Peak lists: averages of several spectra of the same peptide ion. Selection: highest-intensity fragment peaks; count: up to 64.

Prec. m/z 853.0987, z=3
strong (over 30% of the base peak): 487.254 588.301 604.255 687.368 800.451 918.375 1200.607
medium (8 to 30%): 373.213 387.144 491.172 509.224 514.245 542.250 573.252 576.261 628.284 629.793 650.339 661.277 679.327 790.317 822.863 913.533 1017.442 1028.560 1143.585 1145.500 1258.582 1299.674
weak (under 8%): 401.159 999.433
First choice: MTEEIGEQVQIVGDDLLVTNPTR, 99%
Molecular formula: C108H181N29O40S
Calculated monoisotopic mass: 2556.2741 Da
Bond coverage: 17 of 22
Protein's organism: Zea mays
Fragment assignments:
mz,ion
687.368,y6
588.301,y5
800.451,y7
1200.607,y11
604.255,b5
918.375,b8
487.254,y4
1017.442,b9
1145.500,b10
491.172,b4
373.213,y3
790.317,b7
1299.674,y12
913.533,y8
1258.582,b11
1143.585,y10
387.144,internal VGDD
1028.560,y9
576.261,a5
650.339,y12^2+
661.277,b6
401.159,internal GDDL
999.433,b9-H2O

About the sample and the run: Sample: Zea mays. Fragmentation mode: CID.